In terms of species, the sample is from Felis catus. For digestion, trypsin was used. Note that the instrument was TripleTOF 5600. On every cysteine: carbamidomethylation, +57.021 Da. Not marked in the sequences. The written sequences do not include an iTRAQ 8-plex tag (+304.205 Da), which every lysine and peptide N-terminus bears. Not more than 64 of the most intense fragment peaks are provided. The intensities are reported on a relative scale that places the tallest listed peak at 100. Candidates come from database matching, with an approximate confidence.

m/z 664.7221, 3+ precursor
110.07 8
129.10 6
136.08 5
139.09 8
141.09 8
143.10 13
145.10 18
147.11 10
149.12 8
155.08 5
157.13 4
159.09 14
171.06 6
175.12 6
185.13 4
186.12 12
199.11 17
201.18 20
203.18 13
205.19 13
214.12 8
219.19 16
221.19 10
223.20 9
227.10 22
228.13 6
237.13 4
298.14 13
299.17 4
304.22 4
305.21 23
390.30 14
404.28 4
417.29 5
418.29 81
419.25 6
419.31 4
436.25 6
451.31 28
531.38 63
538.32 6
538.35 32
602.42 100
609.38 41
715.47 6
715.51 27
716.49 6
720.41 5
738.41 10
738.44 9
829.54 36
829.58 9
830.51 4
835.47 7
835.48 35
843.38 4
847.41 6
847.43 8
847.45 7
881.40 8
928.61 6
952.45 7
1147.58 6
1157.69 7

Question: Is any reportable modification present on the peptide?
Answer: No, none.

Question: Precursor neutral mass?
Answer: In daltons, 1991.144, from (m/z − 1.00728) × 3.

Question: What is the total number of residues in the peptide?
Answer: Number of residues: 13.

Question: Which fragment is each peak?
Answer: 451.31 y1+, 538.35 y2+, 609.38 y3+, 835.48 y5+, 418.29 b1+, 531.38 b2+, 602.42 b3+, 715.51 b4+, 829.54 b5+, 928.61 b6+, 1157.69 b8+, 720.41 y4-H2O+, 390.30 a1+, 157.13 internal IA-CO, 185.13 internal IA, 186.12 internal NV-CO, 199.11 internal PE-CO, 214.12 internal NV, 227.10 internal PE, 228.13 internal IN, 298.14 internal PEA, 299.17 internal AIN

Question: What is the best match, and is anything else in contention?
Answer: IIAINVNDPEASK, 99%

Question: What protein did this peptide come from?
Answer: inorganic diphosphatase (PPA2, A0ABI7ZF46), residues 210 to 222.